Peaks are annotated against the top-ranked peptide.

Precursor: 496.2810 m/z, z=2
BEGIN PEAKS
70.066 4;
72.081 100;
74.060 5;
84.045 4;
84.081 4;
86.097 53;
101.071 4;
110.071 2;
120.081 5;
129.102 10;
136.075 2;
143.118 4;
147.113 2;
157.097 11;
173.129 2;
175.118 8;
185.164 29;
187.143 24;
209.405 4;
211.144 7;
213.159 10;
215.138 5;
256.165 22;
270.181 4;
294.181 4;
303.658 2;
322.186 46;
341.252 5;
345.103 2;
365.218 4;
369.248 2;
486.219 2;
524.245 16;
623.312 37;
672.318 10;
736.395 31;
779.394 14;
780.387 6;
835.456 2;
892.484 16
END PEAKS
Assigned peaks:
- y1, 175.118
- y2, 322.186
- y4, 524.245
- y5, 623.312
- y6, 736.395
- y7, 835.456
- y8, 892.484
- b2, 157.097
- b3, 256.165
- b4, 369.248
- a2, 129.102
- a4, 341.252
- internal-VI-CO, 185.164
- internal-VI, 213.159
- internal-GVI, 270.181
- imm(V), 72.081
- imm(L/I), 86.097
- imm(F), 120.081
Possible sequences: {"VGVIVSDFR": 0.99}
Mods: none
Molecular formula: C45H74N12O13
Calculated mass: 990.5498 Da
Explained intensity: 77%
Backbone bonds with an ion: 7 of 8
Neutral mass: 990.547 Da
Residues whose order the peaks leave open: S6-D7

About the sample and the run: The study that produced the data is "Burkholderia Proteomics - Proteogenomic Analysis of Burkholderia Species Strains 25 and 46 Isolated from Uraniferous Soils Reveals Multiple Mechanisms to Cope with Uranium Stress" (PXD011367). The origin of the sample is Burkholderia sp. H5.7(2011). Conditions of this sample: strain: SRS-46; genome: SAMN08567954; material: cells; treatment: uranyl nitrate; dose: 1000 µM uranium; time: 1 day; medium: 4 M medium with 0.04% yeast extract. enzyme=trypsin. MS/MS acquired on Q Exactive.